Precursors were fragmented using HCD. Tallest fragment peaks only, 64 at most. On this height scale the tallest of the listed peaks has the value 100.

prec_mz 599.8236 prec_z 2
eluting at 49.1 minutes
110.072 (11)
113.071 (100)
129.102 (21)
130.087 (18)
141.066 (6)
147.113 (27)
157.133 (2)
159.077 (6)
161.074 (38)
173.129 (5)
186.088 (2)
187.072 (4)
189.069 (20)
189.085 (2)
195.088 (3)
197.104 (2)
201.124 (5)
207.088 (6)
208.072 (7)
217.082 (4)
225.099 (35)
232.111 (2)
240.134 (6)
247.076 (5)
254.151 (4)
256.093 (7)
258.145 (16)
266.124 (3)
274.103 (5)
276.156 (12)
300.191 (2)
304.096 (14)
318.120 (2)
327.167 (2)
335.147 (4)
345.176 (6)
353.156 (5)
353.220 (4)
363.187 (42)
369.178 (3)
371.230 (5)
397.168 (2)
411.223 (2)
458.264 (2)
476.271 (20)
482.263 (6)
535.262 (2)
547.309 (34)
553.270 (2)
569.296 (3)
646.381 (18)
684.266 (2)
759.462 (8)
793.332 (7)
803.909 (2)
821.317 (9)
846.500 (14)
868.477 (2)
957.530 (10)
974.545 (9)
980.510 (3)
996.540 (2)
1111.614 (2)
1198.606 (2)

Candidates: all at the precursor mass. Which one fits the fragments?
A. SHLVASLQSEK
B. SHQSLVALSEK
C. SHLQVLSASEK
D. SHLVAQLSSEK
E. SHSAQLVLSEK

Result: B, SHQSLVALSEK. b and y ions matched: 6 for A, 13 for B, 6 for C, 6 for D and 7 for E.

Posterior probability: 99%
Peaks accounted for:
- Imm-H, 110.072
- y1-H2O+, 129.102
- y1-NH3+, 130.087
- y1+, 147.113
- int SL-CO, 173.129
- int SE-CO, 189.085
- a2+, 197.104
- int SL, 201.124
- b2-H2O+, 207.088
- int SE, 217.082
- b2+, 225.099
- y2-H2O+, 258.145
- int HQ, 266.124
- y2+, 276.156
- int SLV, 300.191
- b3-H2O+, 335.147
- y3-H2O+, 345.176
- b3+, 353.156
- y3+, 363.187
- y7-H2O++, 371.230
- y4-H2O+, 458.264
- y4+, 476.271
- b5-H2O+, 535.262
- y5+, 547.309
- b5+, 553.270
- y6+, 646.381
- y7+, 759.462
- y8+, 846.500
- y9-NH3+, 957.530
- y9+, 974.545
- y10+, 1111.614